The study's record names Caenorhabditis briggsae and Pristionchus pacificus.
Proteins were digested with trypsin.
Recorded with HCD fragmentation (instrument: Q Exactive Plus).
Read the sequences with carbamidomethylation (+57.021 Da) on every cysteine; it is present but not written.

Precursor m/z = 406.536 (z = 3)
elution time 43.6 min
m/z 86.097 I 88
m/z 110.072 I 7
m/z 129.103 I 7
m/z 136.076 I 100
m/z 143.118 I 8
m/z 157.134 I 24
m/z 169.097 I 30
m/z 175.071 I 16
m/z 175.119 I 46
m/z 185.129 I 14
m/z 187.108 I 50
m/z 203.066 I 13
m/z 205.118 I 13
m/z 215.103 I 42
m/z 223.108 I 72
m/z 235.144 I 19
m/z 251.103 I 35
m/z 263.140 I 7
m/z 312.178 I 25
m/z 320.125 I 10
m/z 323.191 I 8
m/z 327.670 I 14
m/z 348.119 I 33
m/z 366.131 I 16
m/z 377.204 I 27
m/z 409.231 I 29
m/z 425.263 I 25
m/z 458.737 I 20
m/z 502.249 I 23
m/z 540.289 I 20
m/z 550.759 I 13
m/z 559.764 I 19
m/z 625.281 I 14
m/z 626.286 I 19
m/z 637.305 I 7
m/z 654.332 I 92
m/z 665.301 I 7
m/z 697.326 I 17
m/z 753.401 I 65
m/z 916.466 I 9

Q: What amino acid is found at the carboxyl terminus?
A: That is arginine (R).

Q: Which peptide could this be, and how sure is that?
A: {"VDSYVNDLHR": "99%"}

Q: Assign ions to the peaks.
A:
86.097: Imm-L/I
110.072: Imm-H
136.076: Imm-Y
175.071: int(DS-CO)
175.119: y1
187.108: a2
203.066: int(DS)
215.103: b2
223.108: int(SY-CO)
235.144: int(YV-CO)
251.103: int(SY)
263.140: int(YV)
312.178: y2
327.670: y5^2+
348.119: int(DSY-H2O)
366.131: int(DSY)
377.204: y6^2+
425.263: y3
458.737: y7^2+
502.249: y8^2+
540.289: y4
550.759: y9-H2O^2+
559.764: y9^2+
637.305: y5-NH3
654.332: y5
753.401: y6
916.466: y7

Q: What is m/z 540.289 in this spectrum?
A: The ion at m/z 540.289 is y4, corresponding to the last 4 residues (DLHR), charge 1+.

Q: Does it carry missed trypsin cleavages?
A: None.

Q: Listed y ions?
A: y1, y2, y3, y4, y5, y6, y7, y8 and y9.

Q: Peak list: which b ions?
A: b2.